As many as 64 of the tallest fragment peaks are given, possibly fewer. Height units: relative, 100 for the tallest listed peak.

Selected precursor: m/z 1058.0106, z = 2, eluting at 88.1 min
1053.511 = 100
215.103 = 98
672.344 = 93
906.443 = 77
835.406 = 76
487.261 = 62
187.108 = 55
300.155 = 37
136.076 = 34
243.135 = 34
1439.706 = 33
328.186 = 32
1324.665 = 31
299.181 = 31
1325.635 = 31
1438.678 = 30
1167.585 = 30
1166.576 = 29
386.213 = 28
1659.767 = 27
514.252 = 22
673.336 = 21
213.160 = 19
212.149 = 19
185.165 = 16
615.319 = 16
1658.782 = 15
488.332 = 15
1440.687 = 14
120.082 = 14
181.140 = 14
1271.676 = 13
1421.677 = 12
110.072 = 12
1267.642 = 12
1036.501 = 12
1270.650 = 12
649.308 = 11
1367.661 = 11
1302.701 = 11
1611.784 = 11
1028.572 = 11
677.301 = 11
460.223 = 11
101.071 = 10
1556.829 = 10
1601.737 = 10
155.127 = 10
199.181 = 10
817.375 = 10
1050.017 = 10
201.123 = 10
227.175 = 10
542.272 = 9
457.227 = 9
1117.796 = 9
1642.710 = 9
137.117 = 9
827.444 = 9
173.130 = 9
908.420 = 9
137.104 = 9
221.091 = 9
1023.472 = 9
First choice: DVLEGYNGTIFAYGQTSSGK[+8.0142], confident
Modifications: a heavy SILAC label on K20
Molecular formula: C87[13C]6H139N21[15N]2O33
Theoretical neutral mass: 2114.0048 Da
Precursor error: +0.9 ppm
Intensity explained: 66%
Precursor neutral mass: 2114.007 Da
Peak assignments: {"101.07": "imm(Q)", "120.08": "imm(F)", "136.08": "imm(Y)", "137.12": "y1-H2O", "155.13": "y1", "185.17": "internal-VL-CO", "187.11": "a2", "212.15": "y2", "213.16": "internal-VL", "215.10": "b2", "221.09": "internal-GY", "243.14": "internal-LE", "299.18": "y3", "300.16": "internal-LEG", "328.19": "b3", "386.21": "y4", "457.23": "b4", "487.26": "y5", "514.25": "b5", "615.32": "y6", "672.34": "y7", "835.41": "y8", "906.44": "y9", "1053.51": "y10", "1267.64": "y12", "1324.67": "y13", "1421.68": "y14-NH3", "1658.78": "y16"}

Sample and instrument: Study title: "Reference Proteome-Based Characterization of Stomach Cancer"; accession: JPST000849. The analysed material came from Homo sapiens. Experimental condition: strain: SNU-16; material: cells; health: stomach cancer; fraction: fraction 6. Protease for the digest: trypsin. The measurements used Q Exactive as the mass spectrometer and HCD for fragmentation.